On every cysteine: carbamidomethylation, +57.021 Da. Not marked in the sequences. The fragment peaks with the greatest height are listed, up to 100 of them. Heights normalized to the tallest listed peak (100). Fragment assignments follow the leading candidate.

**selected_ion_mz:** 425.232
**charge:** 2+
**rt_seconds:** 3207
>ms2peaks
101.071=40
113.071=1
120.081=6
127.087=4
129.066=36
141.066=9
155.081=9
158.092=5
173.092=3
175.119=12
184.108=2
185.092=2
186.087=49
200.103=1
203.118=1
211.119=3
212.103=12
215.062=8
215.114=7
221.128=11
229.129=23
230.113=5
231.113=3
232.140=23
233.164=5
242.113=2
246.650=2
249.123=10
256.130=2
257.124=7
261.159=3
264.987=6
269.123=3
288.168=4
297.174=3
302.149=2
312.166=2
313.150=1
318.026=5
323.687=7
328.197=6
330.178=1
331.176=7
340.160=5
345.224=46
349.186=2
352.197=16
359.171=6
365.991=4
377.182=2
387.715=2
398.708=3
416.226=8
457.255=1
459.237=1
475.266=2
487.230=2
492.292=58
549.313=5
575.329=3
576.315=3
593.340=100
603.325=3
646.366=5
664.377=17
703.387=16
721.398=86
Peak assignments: 175.119: y(1)+ | 232.140: y(2)+ | 345.224: y(3)+ | 492.292: y(4)+ | 246.650: y(4)++ | 593.340: y(5)+ | 297.174: y(5)++ | 664.377: y(6)+ | 721.398: y(7)+ | 129.066: b(2)+ | 186.087: b(3)+ | 257.124: b(4)+ | 215.114: y(2)-NH3+ | 328.197: y(3)-NH3+ | 475.266: y(4)-NH3+ | 575.329: y(5)-H2O+ | 576.315: y(5)-NH3+ | 288.168: y(5)-H2O++ | 646.366: y(6)-H2O+ | 323.687: y(6)-H2O++ | 703.387: y(7)-H2O+ | 352.197: y(7)-H2O++ | 387.715: y(8)-H2O++ | 340.160: b(5)-H2O+ | 487.230: b(6)-H2O+ | 101.071: a(2)+ | 158.092: a(3)+ | 229.129: a(4)+ | 416.226: prec-H2O++ | 155.081: int(AT-H2O) | 173.092: int(AT) | 200.103: int(AGA) | 212.103: int(GAT-H2O) | 221.128: int(TF-CO) | 230.113: int(GAT) | 231.113: int(TF-H2O) | 233.164: int(FI-CO) | 249.123: int(TF) | 261.159: int(FI) | 377.182: int(GATF) | 120.081: F immonium
Possible identities: {"GAGATFIGR": "99%"}
Modifications: none
Molecular formula: C37H60N12O11
Theoretical neutral mass: 848.4505 Da
Share of listed intensity explained: 88%
Backbone bonds with an ion: 7 of 8
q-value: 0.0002
Source protein: OorB subunit of 2-oxoglutarate:acceptor oxidoreductase (NAMH_1227, B9L5I2)
Protein positions: 163-171
Order not fixed by the main ion series: G1-A2

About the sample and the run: Organism: Nautilia sp. PV-1. Protein cleavage by trypsin. Mass spectrometer: Q Exactive HF.